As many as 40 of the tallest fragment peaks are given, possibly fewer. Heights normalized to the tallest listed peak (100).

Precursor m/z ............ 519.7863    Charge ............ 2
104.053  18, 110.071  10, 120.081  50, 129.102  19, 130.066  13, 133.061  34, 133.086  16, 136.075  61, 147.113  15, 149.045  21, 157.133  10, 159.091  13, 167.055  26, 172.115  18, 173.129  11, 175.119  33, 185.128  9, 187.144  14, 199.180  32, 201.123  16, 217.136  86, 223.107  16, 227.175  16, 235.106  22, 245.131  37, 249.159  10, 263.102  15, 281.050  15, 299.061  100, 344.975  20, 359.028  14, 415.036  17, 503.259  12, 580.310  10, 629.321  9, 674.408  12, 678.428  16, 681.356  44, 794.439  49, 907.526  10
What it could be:
- MLITEYLR (0.99)
Elemental formula: C47H79N11O13S; Theoretical neutral mass: 1037.5580 Da; Share of listed intensity explained: 36%; Backbone bonds with an ion: 5 of 7; From protein: Serine/threonine-protein kinase VIK (VIK, Q9XI87); Position in protein: 234-241; Protein's organism: Arabidopsis thaliana; Stretches of unproven order: E5-L7
Peak labels: 175.119 [y1]; 580.310 [y4]; 681.356 [y5]; 794.439 [y6]; 907.526 [y7]; 245.131 [b2]; 217.136 [a2]; 104.053 [imm M]; 136.075 [imm Y]

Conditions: The sample was taken from Arabidopsis thaliana. Cleaved with trypsin. Spectra from LTQ, fragmentation method HCD.